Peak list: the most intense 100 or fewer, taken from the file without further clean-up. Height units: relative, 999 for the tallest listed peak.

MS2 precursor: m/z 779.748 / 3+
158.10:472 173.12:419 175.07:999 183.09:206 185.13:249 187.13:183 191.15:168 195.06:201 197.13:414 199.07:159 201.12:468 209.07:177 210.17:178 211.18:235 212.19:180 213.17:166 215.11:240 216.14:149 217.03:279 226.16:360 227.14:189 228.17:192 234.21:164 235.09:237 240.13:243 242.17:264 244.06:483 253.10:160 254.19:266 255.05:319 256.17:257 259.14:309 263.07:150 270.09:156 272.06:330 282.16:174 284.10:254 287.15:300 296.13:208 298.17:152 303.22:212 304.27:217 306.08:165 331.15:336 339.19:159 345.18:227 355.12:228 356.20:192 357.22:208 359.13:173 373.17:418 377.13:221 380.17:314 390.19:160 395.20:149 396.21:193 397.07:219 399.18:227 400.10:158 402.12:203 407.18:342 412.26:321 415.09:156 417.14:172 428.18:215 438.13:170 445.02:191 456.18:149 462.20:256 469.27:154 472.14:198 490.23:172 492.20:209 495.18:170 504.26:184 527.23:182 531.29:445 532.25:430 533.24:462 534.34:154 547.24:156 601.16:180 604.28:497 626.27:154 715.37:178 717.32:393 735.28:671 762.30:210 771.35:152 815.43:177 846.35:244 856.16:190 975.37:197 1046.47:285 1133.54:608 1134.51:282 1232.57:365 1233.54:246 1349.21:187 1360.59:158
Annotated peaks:
mz,ion
175.07,y1+ +R
304.27,y2+ +E
462.20,y4+ +AS
533.24,y5+ +A
604.28,y6+ +A
717.32,y7+ +I
359.13,y7++
846.35,y8+ +E
975.37,y9+ +E
1046.47,y10+ +A
1133.54,y11+ +S
1232.57,y12+ +V
1360.59,y13+ +K
263.07,b2+ +FD
492.20,b4+ +KT
158.10,y1-NH3+
287.15,y2-NH3+
235.09,a2+
373.17,b3-H2O+ or y3-H2O+
534.34,y5+ 13C
1134.51,y11+ 13C
1233.54,y12+ 13C
Rank 1: FDKTTVTALKVSAEEIAAASER
How sure: 99%
Lower-ranked matches: nothing close
Mods: none | Chemical formula: C101H169N27O36 | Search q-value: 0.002 | From protein: Histidinol dehydrogenase (hisD, Q8X8T3) | Protein positions: 58-79 | Protein's organism: Escherichia coli | Measured neutral mass: 2336.222 Da | Order not fixed by the main ion series: F1-D2, K3-T4, T5-L9, A19-S20

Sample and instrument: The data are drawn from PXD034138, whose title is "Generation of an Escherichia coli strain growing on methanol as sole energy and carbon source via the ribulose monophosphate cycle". This sample is of Escherichia coli origin. Recorded for this sample: material: cells. Protease: trypsin. Instrument = Orbitrap Fusion Lumos. Expect fragment mass errors of up to 0.5 m/z.